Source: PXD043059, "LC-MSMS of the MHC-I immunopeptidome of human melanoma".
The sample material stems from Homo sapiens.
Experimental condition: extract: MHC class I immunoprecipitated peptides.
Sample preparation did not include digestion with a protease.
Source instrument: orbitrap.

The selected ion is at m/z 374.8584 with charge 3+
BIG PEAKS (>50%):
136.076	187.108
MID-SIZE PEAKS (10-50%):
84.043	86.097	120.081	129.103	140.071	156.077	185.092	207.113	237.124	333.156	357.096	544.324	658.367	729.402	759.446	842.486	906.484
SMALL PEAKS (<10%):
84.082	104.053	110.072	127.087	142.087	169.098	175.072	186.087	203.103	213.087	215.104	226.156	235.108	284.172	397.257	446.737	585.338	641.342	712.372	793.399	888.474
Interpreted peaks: imm E-H2O at 84.04, imm K-NH3 at 84.08, imm L/I at 86.10, imm H at 110.07, imm F at 120.08, imm Y at 136.08, y1 at 156.08, AN internal at 186.09, a2 at 203.10, YA-CO internal at 207.11, b2-H2O at 213.09, YA internal at 235.11, y2 at 284.17, ANF internal at 333.16, y3 at 397.26, y7++ at 446.74, y4 at 544.32, y5-NH3 at 641.34, y5 at 658.37, y6-NH3 at 712.37, y6 at 729.40
What it could be:
* ETYANFIKH (prob. 99%)
Modifications: none | Calculated mass: 1121.5506 Da | Precursor error: +2.5 ppm | Bonds covered: 7 of 8 | Species: Homo sapiens | Precursor neutral mass: 1121.553 Da